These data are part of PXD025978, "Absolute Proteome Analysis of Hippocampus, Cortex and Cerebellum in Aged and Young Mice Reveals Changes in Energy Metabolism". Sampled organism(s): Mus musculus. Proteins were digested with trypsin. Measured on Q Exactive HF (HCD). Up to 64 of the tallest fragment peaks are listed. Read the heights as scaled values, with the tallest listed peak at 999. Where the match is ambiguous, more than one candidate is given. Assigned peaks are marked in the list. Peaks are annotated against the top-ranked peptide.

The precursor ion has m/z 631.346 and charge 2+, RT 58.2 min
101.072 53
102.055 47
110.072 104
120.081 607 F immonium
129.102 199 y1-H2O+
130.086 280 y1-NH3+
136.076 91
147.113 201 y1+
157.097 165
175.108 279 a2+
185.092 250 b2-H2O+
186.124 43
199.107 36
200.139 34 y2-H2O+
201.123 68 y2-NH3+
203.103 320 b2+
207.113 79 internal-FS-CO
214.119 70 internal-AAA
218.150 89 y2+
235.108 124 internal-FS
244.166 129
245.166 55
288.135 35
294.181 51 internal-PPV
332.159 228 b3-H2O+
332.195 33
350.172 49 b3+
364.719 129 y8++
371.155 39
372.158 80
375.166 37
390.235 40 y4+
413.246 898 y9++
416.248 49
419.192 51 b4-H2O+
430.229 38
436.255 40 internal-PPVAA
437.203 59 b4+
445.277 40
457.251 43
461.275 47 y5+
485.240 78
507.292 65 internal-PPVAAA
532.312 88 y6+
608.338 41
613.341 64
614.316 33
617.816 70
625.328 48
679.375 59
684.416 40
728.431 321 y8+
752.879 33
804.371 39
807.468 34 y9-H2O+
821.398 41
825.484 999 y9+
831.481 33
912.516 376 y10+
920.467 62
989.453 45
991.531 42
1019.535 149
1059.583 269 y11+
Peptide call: TTFSPPVAAATAK 99%
Theoretical neutral mass: 1260.6714 Da
Share of listed intensity explained: 76%
Bonds covered: 9 of 12
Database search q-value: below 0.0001
Organism: Mus musculus
Measured neutral mass: 1260.677 Da
Residues the ladder does not order: P6-V7, A10-T11